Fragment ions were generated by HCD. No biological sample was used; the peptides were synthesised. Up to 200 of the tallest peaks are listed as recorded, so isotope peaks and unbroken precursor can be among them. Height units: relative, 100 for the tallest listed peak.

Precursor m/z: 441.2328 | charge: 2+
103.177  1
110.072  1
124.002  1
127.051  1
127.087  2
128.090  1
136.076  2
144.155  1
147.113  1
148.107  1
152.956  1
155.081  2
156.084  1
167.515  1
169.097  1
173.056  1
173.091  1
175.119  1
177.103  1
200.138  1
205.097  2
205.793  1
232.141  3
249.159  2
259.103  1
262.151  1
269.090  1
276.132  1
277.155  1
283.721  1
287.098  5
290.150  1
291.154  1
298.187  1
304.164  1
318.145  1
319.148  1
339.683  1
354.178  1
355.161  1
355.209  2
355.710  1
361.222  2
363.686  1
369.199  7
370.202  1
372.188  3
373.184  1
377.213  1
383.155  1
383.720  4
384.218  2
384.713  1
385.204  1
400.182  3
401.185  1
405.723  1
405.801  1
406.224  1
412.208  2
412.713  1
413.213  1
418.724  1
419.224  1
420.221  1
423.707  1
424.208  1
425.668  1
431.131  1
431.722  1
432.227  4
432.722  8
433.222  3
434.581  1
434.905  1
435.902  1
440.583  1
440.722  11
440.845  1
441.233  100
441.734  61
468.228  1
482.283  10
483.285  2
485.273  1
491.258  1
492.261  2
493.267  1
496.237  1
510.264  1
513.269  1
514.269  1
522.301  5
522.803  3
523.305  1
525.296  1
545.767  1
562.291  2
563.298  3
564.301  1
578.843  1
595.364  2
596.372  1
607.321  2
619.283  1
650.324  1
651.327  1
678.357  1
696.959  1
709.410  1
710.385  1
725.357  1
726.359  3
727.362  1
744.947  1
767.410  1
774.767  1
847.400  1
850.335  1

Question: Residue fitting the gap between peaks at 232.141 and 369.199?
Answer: The match is histidine (H): gap 137.058, residue mass 137.059.

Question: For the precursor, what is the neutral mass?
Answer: 880.451 Da, where the mass equals 2 times (m/z − 1.00728).

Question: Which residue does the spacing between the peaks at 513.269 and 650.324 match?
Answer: The peaks are 137.055 apart, matching histidine (H) with residue mass 137.059.

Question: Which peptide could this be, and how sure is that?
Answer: DGNIIHGR - 99%

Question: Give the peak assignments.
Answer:
H immonium: 110.072
b2: 173.056
y1: 175.119
y2: 232.141
a3: 259.103
b3-H2O: 269.090
b3: 287.098
y5 2+: 298.187
b7 2+: 354.178
y6 2+: 355.209
y6 2+ M+1: 355.710
y3: 369.199
y3 M+1: 370.202
a4: 372.188
b4-NH3: 383.155
y7 2+: 383.720
y7 2+ M+1: 384.218
b4: 400.182
b4 M+1: 401.185
precursor-H2O 2+: 432.227
precursor-NH3 2+: 432.722
precursor-NH3 2+ M+1: 433.222
precursor 2+: 441.233
precursor 2+ M+1: 441.734
y4: 482.283
y4 M+1: 483.285
a5: 485.273
b5-NH3: 496.237
b5: 513.269
b5 M+1: 514.269
y5: 595.364
y5 M+1: 596.372
b6: 650.324
b6 M+1: 651.327
y6: 709.410

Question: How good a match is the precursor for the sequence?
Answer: Calculated m/z 441.2330 implies an error of -0.5 ppm.

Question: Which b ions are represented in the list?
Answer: b2, b3, b4, b5, b6 and b7.

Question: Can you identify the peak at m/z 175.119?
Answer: The ion at m/z 175.119 is y1, corresponding to the last residue (R), charge 1+.

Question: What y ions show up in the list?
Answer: y1, y2, y3, y4, y5, y6 and y7.